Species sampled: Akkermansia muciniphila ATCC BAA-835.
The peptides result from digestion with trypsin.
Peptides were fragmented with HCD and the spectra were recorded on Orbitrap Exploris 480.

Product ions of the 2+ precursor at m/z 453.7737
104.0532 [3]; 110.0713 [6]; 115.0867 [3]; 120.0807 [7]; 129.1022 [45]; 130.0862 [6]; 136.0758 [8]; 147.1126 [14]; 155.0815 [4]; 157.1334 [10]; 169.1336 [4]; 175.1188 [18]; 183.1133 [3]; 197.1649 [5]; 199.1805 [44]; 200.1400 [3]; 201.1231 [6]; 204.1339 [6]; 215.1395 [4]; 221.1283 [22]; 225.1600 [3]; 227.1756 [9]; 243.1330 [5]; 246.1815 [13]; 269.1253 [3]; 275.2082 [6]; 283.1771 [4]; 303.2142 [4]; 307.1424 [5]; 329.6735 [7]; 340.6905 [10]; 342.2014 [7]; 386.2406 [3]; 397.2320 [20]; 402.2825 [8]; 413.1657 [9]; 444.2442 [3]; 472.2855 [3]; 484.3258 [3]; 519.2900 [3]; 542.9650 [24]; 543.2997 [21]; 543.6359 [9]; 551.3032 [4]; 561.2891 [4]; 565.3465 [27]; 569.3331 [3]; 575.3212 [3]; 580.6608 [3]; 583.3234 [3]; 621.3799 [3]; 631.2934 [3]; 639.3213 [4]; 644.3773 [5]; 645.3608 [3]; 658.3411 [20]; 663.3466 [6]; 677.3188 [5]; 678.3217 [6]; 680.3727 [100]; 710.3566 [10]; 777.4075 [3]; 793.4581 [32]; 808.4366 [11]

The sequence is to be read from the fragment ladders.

Precursor neutral mass is 905.533 Da (m/z 453.7737, charge state 2+).

Here is the y series, read from the C-terminus and starting from water plus a proton (19.018):
y1 175.1188: +156.1010 = R
y2 303.2142: +128.0954 = K
y3 402.2825: +99.0683 = V
y4 565.3465: +163.0640 = Y
y5 680.3727: +115.0262 = D
y6 793.4581: +113.0854 = L/I
From the final y ion to the full peptide (MH+): 113.08 = L/I

b ladder (N-terminus first), start = proton (1.007):
b2 227.1756: +226.1683 = perhaps L/I + L/I
b3 342.2014: +115.0258 = D

Peptide matched to the spectrum: LLDYVKR, computed mass 905.533 Da. The ladders do not distinguish L from I.

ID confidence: high, 99%
Assignments: y1 at 175.12, y2 at 303.21, y3 at 402.28, y4 at 565.35, y4^2 at 283.18, y5 at 680.37, y5^2 at 340.69, y6 at 793.46, y6^2 at 397.23, b2 at 227.18, b3 at 342.20, y5-NH3 at 663.35, a2 at 199.18, imm. Y at 136.08